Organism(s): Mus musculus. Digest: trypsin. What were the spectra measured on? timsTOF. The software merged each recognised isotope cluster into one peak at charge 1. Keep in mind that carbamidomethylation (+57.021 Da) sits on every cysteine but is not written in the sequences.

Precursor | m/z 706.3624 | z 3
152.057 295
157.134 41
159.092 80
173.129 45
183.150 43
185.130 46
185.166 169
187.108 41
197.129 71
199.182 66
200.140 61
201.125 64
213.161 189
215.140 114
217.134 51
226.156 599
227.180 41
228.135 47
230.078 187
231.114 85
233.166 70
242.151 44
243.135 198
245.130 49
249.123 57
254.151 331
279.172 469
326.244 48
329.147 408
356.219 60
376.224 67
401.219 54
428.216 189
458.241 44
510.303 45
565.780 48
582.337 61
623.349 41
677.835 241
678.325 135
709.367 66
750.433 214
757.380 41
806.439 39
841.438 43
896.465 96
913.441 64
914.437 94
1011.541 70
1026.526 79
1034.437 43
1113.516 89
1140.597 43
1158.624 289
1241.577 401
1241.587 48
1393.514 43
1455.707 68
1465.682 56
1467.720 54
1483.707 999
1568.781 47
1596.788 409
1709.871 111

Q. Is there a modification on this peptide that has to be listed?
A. The answer is no.

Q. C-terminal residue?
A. Leucine or isoleucine, i.e. L/I.

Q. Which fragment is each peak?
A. 279.172 (y2) | 226.156 (b2) | 896.465 (b8) | 1113.516 (b10) | 1241.577 (b11) | 677.835 (b12 2+) | 1483.707 (b13) | 1596.788 (b14) | 1709.871 (b15) | 1465.682 (b13-H2O) | 1455.707 (a13) | 215.140 (internal LE-CO) | 242.151 (internal QL) | 243.135 (internal LE) | 356.219 (internal LEI) | 428.216 (internal GQLE)

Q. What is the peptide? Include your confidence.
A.
#1 KPLHYAADCGQLEILEFL (99%)

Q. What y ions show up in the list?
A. y2.

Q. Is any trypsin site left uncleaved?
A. The peptide contains none.

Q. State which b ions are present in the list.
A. b2, b8, b10, b11, b12, b13, b14 and b15.